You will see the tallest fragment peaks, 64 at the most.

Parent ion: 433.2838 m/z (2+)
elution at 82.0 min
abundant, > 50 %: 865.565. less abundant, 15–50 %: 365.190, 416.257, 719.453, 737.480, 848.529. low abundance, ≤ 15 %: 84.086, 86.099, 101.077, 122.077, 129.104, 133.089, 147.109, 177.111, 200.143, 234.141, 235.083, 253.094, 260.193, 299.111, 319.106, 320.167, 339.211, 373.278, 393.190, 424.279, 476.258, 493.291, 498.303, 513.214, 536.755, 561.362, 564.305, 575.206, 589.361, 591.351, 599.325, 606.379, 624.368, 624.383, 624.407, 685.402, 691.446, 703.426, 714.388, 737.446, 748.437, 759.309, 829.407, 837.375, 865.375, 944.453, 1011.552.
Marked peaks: 260.193 [y2 +LK]; 373.278 [y3 +L]; 624.383 [y5 +NH]; 737.480 [y6 +L]; 493.291 [b4]; 606.379 [b5 +L]; 719.453 [b6 +L]; 476.258 [b4-NH3]; 424.279 [parent-H2O++]; 865.565 [parent]; 86.099 [imm(L/I)]
Candidate: KLNHLLK
ID confidence: 0.90
Other contenders: none in contention
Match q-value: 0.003 | Neutral mass: 864.553 Da

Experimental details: Recorded for this sample: organism: Helicobacter pylori. Digestion of the proteins employed trypsin.